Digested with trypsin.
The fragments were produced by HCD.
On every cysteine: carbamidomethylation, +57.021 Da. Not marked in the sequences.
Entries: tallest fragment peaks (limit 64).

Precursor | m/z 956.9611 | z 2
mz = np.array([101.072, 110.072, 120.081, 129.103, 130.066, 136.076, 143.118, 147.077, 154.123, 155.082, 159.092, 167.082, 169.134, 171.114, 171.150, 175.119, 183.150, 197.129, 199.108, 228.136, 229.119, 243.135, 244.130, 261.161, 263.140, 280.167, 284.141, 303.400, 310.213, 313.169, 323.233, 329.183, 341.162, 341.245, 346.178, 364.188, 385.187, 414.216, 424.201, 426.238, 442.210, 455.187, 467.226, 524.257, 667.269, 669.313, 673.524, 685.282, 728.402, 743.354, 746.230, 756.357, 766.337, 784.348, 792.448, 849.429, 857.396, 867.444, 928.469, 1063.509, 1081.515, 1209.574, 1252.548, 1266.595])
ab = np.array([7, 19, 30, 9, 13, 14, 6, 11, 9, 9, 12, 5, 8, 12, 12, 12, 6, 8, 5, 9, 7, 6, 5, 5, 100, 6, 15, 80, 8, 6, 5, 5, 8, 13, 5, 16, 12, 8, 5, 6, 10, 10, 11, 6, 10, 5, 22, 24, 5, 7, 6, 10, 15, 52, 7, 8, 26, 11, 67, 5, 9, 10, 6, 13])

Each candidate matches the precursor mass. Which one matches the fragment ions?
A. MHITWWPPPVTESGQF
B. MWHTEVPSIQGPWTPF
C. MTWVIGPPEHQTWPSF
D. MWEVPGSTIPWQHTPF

B, MWHTEVPSIQGPWTPF. Totals of matched b and y ions: 1 for A, 8 for B, 0 for C and 2 for D.

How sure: confident, 99%
Peak labels: 263.140: y2; 784.348: b6; 120.081: imm. F; 685.282: b5; 110.072: imm. H; 364.188: y3; 284.141: int(PW); 766.337: b6-H2O; 1266.595: b11; 171.114: int(TP-CO); 159.092: imm. W; 385.187: int(PWT); 467.226: int(HTEV); 455.187: b3; 1209.574: b10; 442.210: int(GPWT); 756.357: a6; 667.269: b5-H2O; 155.082: int(GP); 1081.515: b9; 341.162: int(GPW); 169.134: int(VP-CO); 197.129: int(VP); 101.072: imm. Q; 229.119: int(EV); 426.238: int(PSIQ); 1063.509: b9-H2O; 329.183: int(SIQ); 346.178: y3-H2O; 199.108: int(TP)